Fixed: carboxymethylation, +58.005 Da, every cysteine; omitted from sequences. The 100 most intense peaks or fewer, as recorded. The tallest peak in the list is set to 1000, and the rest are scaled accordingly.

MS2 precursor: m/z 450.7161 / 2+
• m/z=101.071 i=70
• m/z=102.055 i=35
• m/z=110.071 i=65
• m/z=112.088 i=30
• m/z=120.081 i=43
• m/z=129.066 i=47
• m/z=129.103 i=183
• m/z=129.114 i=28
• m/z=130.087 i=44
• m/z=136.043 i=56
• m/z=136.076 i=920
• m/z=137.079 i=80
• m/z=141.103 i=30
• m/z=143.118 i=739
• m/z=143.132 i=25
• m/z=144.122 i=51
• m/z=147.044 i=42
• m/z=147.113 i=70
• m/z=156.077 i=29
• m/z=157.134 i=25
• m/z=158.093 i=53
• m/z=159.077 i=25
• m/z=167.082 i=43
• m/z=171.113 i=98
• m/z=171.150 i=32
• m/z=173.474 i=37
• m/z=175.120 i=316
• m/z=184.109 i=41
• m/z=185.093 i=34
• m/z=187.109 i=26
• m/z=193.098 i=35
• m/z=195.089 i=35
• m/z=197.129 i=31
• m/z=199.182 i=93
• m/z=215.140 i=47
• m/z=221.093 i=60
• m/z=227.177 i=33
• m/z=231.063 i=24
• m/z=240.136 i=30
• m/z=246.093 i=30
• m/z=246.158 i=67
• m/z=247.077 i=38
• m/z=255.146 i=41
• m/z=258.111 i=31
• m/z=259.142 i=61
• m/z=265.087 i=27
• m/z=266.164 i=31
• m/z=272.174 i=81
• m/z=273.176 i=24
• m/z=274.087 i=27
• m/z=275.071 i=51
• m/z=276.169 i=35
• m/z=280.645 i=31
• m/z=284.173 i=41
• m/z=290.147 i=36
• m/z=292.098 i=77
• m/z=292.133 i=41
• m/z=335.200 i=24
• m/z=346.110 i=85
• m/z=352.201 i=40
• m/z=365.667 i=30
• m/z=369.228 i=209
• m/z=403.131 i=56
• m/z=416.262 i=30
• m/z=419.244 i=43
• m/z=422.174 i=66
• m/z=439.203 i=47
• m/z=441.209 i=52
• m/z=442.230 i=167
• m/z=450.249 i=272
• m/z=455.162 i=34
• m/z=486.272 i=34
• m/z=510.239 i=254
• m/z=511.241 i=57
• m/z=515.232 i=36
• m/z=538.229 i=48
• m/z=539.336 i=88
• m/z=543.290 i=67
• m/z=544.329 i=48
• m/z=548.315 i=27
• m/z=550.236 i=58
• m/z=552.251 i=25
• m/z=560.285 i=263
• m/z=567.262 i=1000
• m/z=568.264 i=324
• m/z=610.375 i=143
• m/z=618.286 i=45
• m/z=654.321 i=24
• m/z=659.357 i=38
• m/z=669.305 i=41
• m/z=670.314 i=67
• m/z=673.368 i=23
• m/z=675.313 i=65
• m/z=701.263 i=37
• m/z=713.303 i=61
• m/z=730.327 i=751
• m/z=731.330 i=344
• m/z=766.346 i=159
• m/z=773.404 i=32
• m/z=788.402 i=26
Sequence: GIYGAM[+31.9898]TR [fairly confident, 90%]
Precursor error: +0.6 ppm; Explained intensity: 59%; Bonds covered: 6 of 7; Precursor neutral mass: 899.418 Da
Peak identities:
int. GA-CO: 101.07
imm R-NH3: 112.09
int. GA: 129.07
imm R: 129.11
imm Y: 136.08
imm Y 13C: 137.08
a2: 143.12
a2 13C: 144.12
y1-NH3: 158.09
b2: 171.11
y1: 175.12
int. YG-CO: 193.10
int. YG: 221.09
int. M[+31.9898]T-H2O: 247.08
y2-NH3: 259.14
int. M[+31.9898]T: 265.09
y2: 276.17
int. GAM[+31.9898]: 292.10
int. YGA: 292.13
y6++: 365.67
y3-NH3: 422.17
y3: 439.20
int. YGAM[+31.9898]: 455.16
y4: 510.24
y4 13C: 511.24
y5-NH3: 550.24
y5: 567.26
y5 13C: 568.26
y6-NH3: 713.30
y6: 730.33
y6 13C: 731.33

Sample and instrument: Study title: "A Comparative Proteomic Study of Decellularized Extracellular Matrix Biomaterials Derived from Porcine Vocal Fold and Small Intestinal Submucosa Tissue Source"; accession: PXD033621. Source organism: Sus scrofa. Recorded for this sample: material: small intestinal submucosa; treatment: decellularized (commercial). Protease used: trypsin. The instrument in this experiment was Orbitrap Fusion.